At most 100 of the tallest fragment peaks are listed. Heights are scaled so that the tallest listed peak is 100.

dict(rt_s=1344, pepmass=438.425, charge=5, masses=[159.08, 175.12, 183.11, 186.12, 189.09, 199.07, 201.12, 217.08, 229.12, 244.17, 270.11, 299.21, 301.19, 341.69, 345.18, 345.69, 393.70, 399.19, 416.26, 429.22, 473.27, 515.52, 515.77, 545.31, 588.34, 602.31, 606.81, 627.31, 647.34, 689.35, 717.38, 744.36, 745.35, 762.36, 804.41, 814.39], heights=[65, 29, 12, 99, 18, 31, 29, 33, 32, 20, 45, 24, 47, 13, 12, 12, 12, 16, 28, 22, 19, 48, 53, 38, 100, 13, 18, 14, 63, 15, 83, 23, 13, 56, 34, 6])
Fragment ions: 175.12 -> y1 +R; 416.26 -> y3 +LQ; 545.31 -> y4 +E; 341.69 -> y5²⁺ +H; 217.08 -> b2 +[+42.0106]-SS; 689.35 -> b13²⁺; 199.07 -> b2-H2O; 189.09 -> a2
Proposed peptide: [+42.0106]-SSGAGSRRPREPPEHELQR, probable
PTMs: acetylation on the N-terminus; Theoretical neutral mass: 2187.0893 Da; Intensity explained: 17%; Bonds covered: 6 of 18; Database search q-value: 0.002; From protein: Retinitis pigmentosa 9 protein homolog (rp9, P97762); Residues: 2-20; Protein's organism: Mus musculus; Order not shown by the fragments: S1-S2, G3-P13, L17-Q18

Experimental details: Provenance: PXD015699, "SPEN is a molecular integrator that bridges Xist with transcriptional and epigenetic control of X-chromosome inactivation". The specimen is from Mus musculus. Sample conditions: material: nuclear extract; extract: GFP-trap immunoprecipitate. Peptides were produced with trypsin as the protease. Fragmentation: HCD; instrument: Q Exactive HF-X.